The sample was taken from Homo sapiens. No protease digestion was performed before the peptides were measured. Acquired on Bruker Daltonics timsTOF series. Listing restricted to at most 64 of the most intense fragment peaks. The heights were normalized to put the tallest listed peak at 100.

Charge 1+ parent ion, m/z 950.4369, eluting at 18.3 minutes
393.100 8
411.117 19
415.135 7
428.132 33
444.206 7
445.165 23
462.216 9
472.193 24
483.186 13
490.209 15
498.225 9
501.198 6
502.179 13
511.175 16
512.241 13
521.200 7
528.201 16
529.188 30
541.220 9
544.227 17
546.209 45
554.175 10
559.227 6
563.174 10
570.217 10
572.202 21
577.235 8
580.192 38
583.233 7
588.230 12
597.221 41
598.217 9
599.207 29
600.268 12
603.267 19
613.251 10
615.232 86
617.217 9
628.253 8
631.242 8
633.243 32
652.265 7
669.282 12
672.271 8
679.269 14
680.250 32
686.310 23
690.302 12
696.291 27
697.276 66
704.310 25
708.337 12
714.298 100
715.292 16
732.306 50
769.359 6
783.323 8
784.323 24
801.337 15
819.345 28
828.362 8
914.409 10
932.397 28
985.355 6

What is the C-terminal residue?
Leucine or isoleucine, L/I.

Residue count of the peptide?
Number of residues: 9.

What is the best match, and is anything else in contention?
NQSDTSVSL
How sure: 0.99
Next best: none found

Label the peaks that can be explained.
b4-NH3 (428.13), b4 (445.17), b5-H2O (528.20), b5-NH3 (529.19), b5 (546.21), b6-H2O (615.23), b6 (633.24), a7 (704.31), y7 (708.34), b7-H2O (714.30), b7-NH3 (715.29), b7 (732.31), b8-H2O (801.34), b8 (819.35)

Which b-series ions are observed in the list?
b4, b5, b6, b7 and b8.

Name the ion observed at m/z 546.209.
m/z 546.209 is due to b5, that is, the first 5 residues (NQSDT), charge 1+.

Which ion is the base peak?
m/z 714.298 is identified as b7-H2O, representing the first 7 residues (NQSDTSV), charge 1+ after loss of water.

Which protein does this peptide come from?
Centrosomal protein 43 (CEP43, O95684), residues 200 to 208.